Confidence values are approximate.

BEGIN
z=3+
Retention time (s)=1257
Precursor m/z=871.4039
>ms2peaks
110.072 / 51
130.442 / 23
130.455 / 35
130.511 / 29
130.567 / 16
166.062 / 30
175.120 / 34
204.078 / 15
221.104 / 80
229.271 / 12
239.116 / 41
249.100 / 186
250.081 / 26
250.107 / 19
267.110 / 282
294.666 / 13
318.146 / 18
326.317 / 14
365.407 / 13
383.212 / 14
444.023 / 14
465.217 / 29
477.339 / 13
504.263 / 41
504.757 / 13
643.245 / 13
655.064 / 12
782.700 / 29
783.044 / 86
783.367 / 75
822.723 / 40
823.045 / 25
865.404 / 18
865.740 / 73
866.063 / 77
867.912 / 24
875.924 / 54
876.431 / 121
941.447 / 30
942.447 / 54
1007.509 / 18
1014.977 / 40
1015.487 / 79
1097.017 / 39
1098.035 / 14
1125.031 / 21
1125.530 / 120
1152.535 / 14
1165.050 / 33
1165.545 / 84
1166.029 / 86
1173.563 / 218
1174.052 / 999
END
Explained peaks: y1 (175.120), y6^2+ (383.212), y9 (1007.509), y9^2+ (504.263), y15^2+ (875.924), y16^2+ (941.447), y17^2+ (1014.977), y19^2+ (1125.031), y20^2+ (1173.563), y20^3+ (782.700), b2 (267.110), y20-NH3^2+ (1165.050), b2-H2O (249.100), a2 (239.116), p-H2O^3+ (865.404), p-NH3^3+ (865.740), internal PGY (318.146), internal PGYF (465.217), imm H (110.072), y17^2+ isotope (1015.487), y20-NH3^2+ isotope (1165.545)
Proposed peptide: EHPGYFMPQQFENGANPEAHRR (confidence 90%)
Modified residues: none | Monoisotopic mass: 2611.1775 Da | Share of listed intensity explained: 39% | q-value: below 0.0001 | Protein: Cysteine synthase (DEACI_2343, A0A8S0XBV4) | Protein positions: 138-159 | Protein's organism: Acididesulfobacillus acetoxydans | Residues the ladder does not order: E1-H2, G4-Y5, P8-N13, G14-N16, P17-R21

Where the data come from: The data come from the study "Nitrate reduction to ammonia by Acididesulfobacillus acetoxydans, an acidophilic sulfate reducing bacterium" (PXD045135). Sample organism: Acididesulfobacillus acetoxydans. The proteins underwent trypsin digestion. Precursors were fragmented using HCD; instrument: Orbitrap Exploris 480.